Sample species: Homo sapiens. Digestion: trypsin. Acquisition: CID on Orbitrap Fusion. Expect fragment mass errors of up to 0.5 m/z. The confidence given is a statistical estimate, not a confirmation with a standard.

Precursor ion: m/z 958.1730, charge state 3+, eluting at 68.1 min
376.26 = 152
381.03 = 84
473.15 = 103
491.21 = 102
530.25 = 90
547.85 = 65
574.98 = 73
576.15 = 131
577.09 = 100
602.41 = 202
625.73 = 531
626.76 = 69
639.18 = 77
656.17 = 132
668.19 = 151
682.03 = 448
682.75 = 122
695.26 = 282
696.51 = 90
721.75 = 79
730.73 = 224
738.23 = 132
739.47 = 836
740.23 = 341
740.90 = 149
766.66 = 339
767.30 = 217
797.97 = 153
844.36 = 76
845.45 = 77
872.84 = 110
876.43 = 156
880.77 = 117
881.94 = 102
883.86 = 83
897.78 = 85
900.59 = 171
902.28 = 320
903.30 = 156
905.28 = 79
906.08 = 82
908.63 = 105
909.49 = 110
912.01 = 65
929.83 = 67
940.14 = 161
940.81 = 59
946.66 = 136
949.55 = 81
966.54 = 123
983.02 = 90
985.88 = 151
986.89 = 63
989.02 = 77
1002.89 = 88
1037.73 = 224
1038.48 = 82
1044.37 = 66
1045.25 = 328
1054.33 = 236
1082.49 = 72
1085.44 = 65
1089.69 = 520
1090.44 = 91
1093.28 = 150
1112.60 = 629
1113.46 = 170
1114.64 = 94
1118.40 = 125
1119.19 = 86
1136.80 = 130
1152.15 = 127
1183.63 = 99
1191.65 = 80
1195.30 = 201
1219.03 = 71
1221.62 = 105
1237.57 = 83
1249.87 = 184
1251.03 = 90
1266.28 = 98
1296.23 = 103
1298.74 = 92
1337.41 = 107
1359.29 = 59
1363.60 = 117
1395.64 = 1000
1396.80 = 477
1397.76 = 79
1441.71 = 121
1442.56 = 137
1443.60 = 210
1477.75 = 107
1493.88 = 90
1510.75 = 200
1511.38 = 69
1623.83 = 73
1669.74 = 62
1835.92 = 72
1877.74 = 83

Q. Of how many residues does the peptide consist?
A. Its length is 22 residues.

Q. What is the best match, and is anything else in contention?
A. [TMT6plex]-LSGDWNPLHIDPNFASLAGFDK[TMT6plex] (confidence 99%)

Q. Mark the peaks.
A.
ion	m/z
y1 +K[TMT6plex]	376.26
y2 +D	491.21
y4 +GF	695.26
y5 +A	766.66
y7 +SL	966.54
y8 +A	1037.73
y10 +NF	1298.74
y11 +P	1395.64
y12 +D	1510.75
y13 +I	1623.83
y21+++	844.36
b4	602.41
b6 +WN	902.28
b8 +PL	1112.60
b10++ +HI	682.03
b11 +D	1477.75
b11++	739.47
b14 +PNF	1835.92
b17++ +ASL	1054.33
b18++ +A	1089.69
b19++ +G	1118.40
b20++ +F	1191.65
y7-NH3	949.55
b14-H2O++	909.49
b17-H2O++	1045.25
y15+++ or b9++	625.73
b6 iso1	903.30
b8 iso1	1113.46
y11 iso1	1396.80